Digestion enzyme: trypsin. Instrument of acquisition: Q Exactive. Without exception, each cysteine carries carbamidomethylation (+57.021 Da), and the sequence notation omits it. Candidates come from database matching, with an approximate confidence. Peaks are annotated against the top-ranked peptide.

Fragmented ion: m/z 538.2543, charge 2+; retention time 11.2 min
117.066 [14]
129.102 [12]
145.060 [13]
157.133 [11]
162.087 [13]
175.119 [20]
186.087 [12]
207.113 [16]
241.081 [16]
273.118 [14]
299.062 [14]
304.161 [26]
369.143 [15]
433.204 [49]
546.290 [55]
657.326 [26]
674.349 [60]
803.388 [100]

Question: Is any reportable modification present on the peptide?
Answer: No.

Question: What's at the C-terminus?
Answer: Arginine, written R.

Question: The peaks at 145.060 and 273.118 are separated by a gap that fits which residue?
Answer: Subtraction gives 128.058, which matches the residue mass of glutamine (Q) (128.059).

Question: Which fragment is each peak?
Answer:
175.119 y1+ +R
304.161 y2+ +E
433.204 y3+ +E
546.290 y4+ +I
674.349 y5+ +Q
803.388 y6+ +E
145.060 b2+ +SG
273.118 b3+ +Q
657.326 y5-NH3+
117.066 a2+
186.087 internal-GQ

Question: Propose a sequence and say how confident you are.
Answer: SGQEQIEER (prob. 99%)

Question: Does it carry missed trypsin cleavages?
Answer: None present.

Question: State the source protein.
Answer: Huntingtin-interacting protein 1-related protein (HIP1R, A0A8I3S1K9), residues 955 to 963; it is shared, with other genes numbering 2.